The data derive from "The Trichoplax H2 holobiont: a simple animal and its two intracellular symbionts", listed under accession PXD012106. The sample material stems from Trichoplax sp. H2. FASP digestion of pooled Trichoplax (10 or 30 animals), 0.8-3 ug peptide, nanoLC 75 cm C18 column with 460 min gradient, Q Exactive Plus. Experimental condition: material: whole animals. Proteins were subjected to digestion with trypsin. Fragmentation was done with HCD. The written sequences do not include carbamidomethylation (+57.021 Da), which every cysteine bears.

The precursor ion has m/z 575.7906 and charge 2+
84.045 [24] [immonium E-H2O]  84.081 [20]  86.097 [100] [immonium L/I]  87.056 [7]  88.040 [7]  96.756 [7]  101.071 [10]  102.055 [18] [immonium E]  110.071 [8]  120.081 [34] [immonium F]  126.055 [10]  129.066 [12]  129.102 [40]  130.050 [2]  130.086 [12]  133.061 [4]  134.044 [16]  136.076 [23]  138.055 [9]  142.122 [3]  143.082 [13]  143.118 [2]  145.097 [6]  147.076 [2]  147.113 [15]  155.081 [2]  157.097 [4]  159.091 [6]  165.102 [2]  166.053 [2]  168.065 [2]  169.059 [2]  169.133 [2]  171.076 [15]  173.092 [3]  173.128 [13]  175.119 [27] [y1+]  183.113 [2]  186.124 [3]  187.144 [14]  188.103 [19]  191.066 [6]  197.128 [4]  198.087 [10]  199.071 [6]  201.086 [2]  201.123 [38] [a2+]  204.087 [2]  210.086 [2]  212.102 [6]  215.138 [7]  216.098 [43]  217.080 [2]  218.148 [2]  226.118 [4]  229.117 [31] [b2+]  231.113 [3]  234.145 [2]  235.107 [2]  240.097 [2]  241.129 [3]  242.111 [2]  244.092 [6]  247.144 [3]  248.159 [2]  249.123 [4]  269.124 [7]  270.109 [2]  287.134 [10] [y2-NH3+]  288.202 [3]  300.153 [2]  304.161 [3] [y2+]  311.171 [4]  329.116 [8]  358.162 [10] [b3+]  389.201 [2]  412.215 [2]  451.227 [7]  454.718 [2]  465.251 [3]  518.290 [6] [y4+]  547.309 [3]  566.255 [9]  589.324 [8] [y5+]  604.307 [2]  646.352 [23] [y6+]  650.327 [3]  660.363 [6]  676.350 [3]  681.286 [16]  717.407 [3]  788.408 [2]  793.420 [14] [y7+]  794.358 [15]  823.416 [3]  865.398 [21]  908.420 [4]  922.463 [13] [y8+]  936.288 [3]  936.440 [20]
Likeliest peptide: VEEFGATIER (99%)
PTMs: none
Mass error: +0.0 ppm
Matched intensity: 37%
From protein: Very long-chain specific acyl-CoA dehydrogenase, mitochondrial (TRIADDRAFT_31810, B3S9V6)
Protein positions: 490-499
Measured neutral mass: 1149.567 Da
Order taken from the database: V1-E2, T7-I8